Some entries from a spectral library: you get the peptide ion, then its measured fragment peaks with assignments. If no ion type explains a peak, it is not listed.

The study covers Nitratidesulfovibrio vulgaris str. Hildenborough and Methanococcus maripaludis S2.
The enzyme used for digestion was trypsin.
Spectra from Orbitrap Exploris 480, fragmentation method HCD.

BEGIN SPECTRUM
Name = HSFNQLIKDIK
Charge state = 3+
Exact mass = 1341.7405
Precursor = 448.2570
Peak m/z,Int. (%),Annotation
129.102,100,y1-H2O
260.198,88,y2
147.113,66,y1
110.072,66,imm H
542.283,55,b9++
614.268,52,b5
616.406,34,y5
727.354,29,b6
130.086,28,y1-NH3
486.210,24,b4
503.323,22,y4
225.099,20,b2
533.776,19,b9-NH3++
357.214,18,y3-H2O
533.277,18,b9-H2O++
840.439,17,b7
375.225,16,y3
101.071,15,imm Q
242.186,14,y2-H2O
120.081,13,imm F
372.167,13,b3
307.638,12,b5++
729.489,12,y6
470.300,11,LIKD internal
244.131,11,KD internal
243.609,9,b4++
603.349,8,y10++
710.332,8,b6-NH3
442.582,7,precursor-NH3+++
822.428,7,b7-H2O
597.242,7,b5-NH3
END SPECTRUM
Confidence in the match: very high, 99%

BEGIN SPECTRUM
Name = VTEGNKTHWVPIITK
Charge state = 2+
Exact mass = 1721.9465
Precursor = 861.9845
Peak m/z,Int. (%),Annotation
571.382,100,y5
1152.582,84,b10
248.161,53,y2
361.245,35,y3
853.478,29,precursor-H2O++ isotope
1053.514,23,b9
211.144,21,PI internal
681.864,18,b12++
129.102,17,y1-H2O
852.979,17,precursor-H2O++
1094.635,17,y9
993.591,16,y8
625.322,16,b11++
670.452,15,y6
1362.722,15,b12
147.113,15,y1
856.534,14,y7
576.795,14,b10++
1475.802,14,b13
738.406,14,b13++
867.434,14,b8
324.228,13,PII internal
183.149,13,PI-CO internal
730.376,13,b7
697.404,13,y12++
761.922,12,y13++
812.448,12,y14++
1135.563,11,b10-NH3
1134.565,10,b10-H2O
1124.584,10,a10
230.150,10,y2-H2O
425.278,9,PIIT internal
527.259,8,b9++
629.330,7,b6
201.124,7,b2
END SPECTRUM
Confidence in the match: very high, 99%

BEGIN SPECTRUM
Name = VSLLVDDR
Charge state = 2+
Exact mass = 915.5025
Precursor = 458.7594
Peak m/z,Int. (%),Annotation
175.120,100,y1
617.327,99,y5
817.450,82,y7
504.243,68,y4
730.411,60,y6
290.147,49,y2
282.182,33,b3-H2O
187.108,26,b2
159.113,22,a2
405.173,17,y3
END SPECTRUM
Confidence in the match: very high, 99%